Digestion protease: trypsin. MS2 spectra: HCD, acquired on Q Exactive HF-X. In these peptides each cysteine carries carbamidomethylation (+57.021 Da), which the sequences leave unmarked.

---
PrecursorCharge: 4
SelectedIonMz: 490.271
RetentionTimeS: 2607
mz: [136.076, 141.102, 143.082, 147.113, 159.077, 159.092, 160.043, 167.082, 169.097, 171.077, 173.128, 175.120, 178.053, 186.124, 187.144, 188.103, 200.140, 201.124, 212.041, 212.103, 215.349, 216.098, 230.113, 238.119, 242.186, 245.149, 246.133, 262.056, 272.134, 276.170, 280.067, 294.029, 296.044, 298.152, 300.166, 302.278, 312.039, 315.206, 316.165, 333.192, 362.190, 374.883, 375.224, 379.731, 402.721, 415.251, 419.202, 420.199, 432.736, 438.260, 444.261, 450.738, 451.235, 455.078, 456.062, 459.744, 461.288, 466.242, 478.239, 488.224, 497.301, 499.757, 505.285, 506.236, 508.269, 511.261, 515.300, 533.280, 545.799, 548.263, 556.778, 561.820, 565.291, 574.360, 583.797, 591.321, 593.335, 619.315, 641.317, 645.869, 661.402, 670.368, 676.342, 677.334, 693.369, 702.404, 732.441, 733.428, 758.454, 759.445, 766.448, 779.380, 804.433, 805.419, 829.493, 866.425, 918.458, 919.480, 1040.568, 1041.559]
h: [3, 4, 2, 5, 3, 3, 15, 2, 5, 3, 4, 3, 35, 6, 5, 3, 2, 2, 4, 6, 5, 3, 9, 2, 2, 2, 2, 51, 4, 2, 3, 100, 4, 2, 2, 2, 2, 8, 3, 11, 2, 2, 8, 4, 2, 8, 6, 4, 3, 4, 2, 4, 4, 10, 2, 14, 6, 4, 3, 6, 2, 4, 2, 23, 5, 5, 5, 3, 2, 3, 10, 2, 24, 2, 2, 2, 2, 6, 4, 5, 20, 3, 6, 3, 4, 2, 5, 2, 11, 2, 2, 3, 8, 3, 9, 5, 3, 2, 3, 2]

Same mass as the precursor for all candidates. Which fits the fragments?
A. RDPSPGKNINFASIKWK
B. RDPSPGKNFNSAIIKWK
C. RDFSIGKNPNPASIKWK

C. b and y ions matched in the spectrum: 7 for A, 5 for B and 18 for C.

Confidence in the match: almost certain, 99%
What each peak is: {"147.113": "y1", "159.092": "imm(W)", "272.134": "b2", "300.166": "internal GKN", "316.165": "y2-NH3", "333.192": "y2", "402.721": "b7++", "415.251": "y7++", "419.202": "b3", "444.261": "y3-NH3", "450.738": "b8-H2O++", "451.235": "b8-NH3++", "459.744": "b8++", "461.288": "y3", "478.239": "a4", "488.224": "b4-H2O", "499.757": "b9-NH3++", "506.236": "b4", "508.269": "b9++", "515.300": "internal SIKW", "556.778": "b10-NH3++", "565.291": "b10++", "591.321": "a5", "619.315": "b5", "661.402": "y5", "670.368": "y12++", "676.342": "b6", "732.441": "y6", "804.433": "b7", "829.493": "y7"}